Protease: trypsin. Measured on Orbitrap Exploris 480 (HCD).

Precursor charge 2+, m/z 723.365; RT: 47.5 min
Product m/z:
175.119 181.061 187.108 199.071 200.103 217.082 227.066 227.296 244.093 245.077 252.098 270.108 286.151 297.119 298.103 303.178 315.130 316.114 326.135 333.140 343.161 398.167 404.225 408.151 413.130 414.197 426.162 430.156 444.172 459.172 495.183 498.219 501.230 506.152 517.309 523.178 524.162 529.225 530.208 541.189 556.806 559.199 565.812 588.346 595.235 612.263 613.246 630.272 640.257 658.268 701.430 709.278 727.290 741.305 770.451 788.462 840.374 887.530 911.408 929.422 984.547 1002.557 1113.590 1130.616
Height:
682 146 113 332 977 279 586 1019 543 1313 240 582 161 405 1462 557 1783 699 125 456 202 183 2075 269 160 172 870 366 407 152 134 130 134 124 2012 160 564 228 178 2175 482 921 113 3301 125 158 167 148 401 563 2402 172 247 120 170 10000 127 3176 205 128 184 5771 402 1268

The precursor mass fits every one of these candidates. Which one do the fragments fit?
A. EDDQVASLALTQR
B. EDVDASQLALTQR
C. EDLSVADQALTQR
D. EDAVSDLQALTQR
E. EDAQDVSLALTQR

The answer is E.

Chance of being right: 99%
Peak identities: 175.119 (y1) | 187.108 (internal VS) | 200.103 (internal AQ) | 217.082 (a2) | 227.066 (b2-H2O) | 244.093 (internal QD) | 245.077 (b2) | 286.151 (y2-NH3) | 298.103 (b3-H2O) | 303.178 (y2) | 315.130 (internal DAQ) | 316.114 (b3) | 343.161 (internal QDV) | 404.225 (y3) | 414.197 (internal AQDV) | 426.162 (b4-H2O) | 430.156 (internal DAQD) | 444.172 (b4) | 517.309 (y4) | 541.189 (b5-H2O) | 556.806 (y10-H2O^2) | 559.199 (b5) | 565.812 (y10^2) | 588.346 (y5) | 630.272 (a6) | 640.257 (b6-H2O) | 658.268 (b6) | 701.430 (y6) | 727.290 (b7-H2O) | 770.451 (y7-H2O) | 788.462 (y7) | 840.374 (b8-H2O) | 887.530 (y8) | 911.408 (b9-H2O) | 929.422 (b9) | 984.547 (y9-H2O) | 1002.557 (y9) | 1113.590 (y10-NH3) | 1130.616 (y10)